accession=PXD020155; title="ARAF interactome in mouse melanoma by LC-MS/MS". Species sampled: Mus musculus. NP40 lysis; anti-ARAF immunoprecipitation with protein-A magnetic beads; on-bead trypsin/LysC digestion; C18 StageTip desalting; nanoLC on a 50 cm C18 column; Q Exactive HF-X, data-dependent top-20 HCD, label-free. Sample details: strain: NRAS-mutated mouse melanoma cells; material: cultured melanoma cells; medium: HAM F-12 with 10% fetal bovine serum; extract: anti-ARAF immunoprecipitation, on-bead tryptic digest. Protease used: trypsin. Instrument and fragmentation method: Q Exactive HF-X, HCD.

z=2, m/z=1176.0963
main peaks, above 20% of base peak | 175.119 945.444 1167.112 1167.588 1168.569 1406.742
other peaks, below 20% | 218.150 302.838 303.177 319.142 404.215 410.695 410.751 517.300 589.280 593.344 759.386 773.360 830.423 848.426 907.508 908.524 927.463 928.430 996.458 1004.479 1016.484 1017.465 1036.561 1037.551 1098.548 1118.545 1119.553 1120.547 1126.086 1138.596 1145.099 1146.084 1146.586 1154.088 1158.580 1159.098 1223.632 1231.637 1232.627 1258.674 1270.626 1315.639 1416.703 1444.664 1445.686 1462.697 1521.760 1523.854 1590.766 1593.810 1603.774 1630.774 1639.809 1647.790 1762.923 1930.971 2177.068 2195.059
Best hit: RMATEVAADALGEEWKGYVVR (99%)
Molecular formula: C103H163N29O32S; Precursor error: +1.7 ppm; Cleavages seen: 11 of 20; Protein match: Small ribosomal subunit protein eS6 (Rps6, P62754); Order taken from the database: M2-E5, V6-A7, L11-E13, G17-V20
Ions assigned: [(945.444, "b9"), (1167.588, "parent-17(2+)"), (1406.742, "y12"), (1168.569, "b12-18"), (1167.112, "parent-18(2+)"), (175.119, "y1"), (907.508, "y7"), (1444.664, "b14"), (589.280, "b5"), (1036.561, "y8"), (2177.068, "b20"), (1315.639, "b13"), (593.344, "y5"), (1762.923, "y16"), (928.430, "b9-17"), (1630.774, "b15"), (2195.059, "y20"), (1521.760, "y13"), (830.423, "b8"), (1016.484, "b10"), (759.386, "b7")]